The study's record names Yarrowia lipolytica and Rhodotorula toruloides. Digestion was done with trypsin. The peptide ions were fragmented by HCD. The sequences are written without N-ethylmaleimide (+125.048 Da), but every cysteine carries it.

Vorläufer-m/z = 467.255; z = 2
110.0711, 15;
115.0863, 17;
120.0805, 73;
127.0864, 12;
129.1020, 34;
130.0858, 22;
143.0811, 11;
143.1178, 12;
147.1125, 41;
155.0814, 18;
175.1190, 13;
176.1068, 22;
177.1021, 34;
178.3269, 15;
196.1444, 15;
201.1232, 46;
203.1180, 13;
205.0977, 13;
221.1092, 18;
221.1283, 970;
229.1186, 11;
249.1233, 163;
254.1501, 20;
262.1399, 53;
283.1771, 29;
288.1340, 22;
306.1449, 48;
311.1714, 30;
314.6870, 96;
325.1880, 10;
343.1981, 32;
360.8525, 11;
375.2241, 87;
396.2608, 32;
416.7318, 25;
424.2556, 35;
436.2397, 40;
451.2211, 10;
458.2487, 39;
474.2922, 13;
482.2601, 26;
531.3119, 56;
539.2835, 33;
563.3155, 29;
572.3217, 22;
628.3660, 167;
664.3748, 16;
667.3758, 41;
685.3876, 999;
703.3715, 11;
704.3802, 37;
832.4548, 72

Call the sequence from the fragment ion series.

From precursor m/z 467.255 and charge 2+, the neutral mass comes to 932.495 Da.

We read the y series from the C-terminus, starting from water plus a proton (19.018):
y1 147.1125: +128.0947 = K
y2 262.1399: +115.0274 = D
y3 375.2241: +113.0842 = L/I
y4 474.2922: +99.0681 = V
y5 531.3119: +57.0197 = G
y6 628.3660: +97.0541 = P
y7 685.3876: +57.0216 = G
y8 832.4548: +147.0672 = F
The last y ion falls 101.05 short of MH+, which corresponds to T

Stepping through the b ions from the N-terminus, beginning from a proton (1.007):
b2 249.1233: +248.1160 = a gap consistent with F + T
b3 306.1449: +57.0216 = G

The matched peptide is TFGPGVLDK, calculated mass 932.497 Da. Note that the steps do not separate L from I.

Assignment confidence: 99%
Ions assigned:
120.0805 → immonium F
127.0864 → GP-28 internal
129.1020 → y1-18
130.0858 → y1-17
147.1125 → y1
155.0814 → GP internal
177.1021 → FG-28 internal
201.1232 → LD-28 internal
205.0977 → FG internal
221.1283 → a2
229.1186 → LD internal
249.1233 → b2
254.1501 → PGV internal
262.1399 → y2
288.1340 → b3-18
306.1449 → b3
311.1714 → GPGV internal
314.6870 → y6(2+)
343.1981 → y7(2+)
375.2241 → y3
416.7318 → y8(2+)
458.2487 → p-18(2+)
474.2922 → y4
482.2601 → PGVLD internal
531.3119 → y5
628.3660 → y6
667.3758 → y7-18
685.3876 → y7
832.4548 → y8